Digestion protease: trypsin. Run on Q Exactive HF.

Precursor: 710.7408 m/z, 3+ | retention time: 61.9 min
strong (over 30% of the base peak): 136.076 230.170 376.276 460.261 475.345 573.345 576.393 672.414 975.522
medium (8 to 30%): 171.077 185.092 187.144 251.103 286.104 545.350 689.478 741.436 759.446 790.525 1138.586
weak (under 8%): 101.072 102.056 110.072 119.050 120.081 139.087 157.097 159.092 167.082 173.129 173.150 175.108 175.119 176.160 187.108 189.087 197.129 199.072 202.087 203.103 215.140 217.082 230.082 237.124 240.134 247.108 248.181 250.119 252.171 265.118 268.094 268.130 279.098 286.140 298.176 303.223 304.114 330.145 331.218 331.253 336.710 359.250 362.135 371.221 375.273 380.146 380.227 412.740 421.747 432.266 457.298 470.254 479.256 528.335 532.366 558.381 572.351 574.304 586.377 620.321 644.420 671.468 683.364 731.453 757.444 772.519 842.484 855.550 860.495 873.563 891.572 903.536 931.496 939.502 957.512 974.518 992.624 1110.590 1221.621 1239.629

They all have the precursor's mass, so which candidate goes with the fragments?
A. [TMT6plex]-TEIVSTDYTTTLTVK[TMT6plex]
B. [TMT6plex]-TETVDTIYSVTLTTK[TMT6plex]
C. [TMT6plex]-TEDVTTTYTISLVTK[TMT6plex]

Answer: A
Count of matched b and y ions: 16 for A, 5 for B and 5 for C.

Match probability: 99%
Interpreted peaks: 975.522 = b7 | 136.076 = imm Y | 376.276 = y1 | 573.345 = b3 | 576.393 = y3 | 672.414 = b4 | 475.345 = y2 | 460.261 = b2 | 230.170 = cleaved tag | 185.092 = int TT-H2O | 759.446 = b5 | 689.478 = y4 | 545.350 = a3 | 286.104 = int STD-H2O | 741.436 = b5-H2O | 251.103 = int DY-CO | 790.525 = y5 | 1138.586 = b8 | 187.144 = int TL-CO | 171.077 = int ST-H2O | 842.484 = b6-H2O | 957.512 = b7-H2O | 331.218 = b1 | 304.114 = int STD | 891.572 = y6 | 860.495 = b6 | 644.420 = a4 | 215.140 = int TL | 265.118 = int YT | 217.082 = int TD | 432.266 = a2 | 362.135 = int TDY-H2O | 203.103 = int TT | 1110.590 = a8 | 671.468 = y4-H2O | 189.087 = int ST | 772.519 = y5-H2O | 558.381 = y3-H2O | 175.108 = int TT-CO | 380.146 = int TDY | 247.108 = int YT-H2O | 1221.621 = b9-H2O | 237.124 = int YT-CO | 1239.629 = b9 | 279.098 = int DY | 731.453 = a5 | 197.129 = int TL-H2O | 359.250 = y1-NH3 | 199.072 = int TD-H2O | 187.108 = int VS | 303.223 = a1 | 992.624 = y7 | 873.563 = y6-H2O | 102.056 = imm E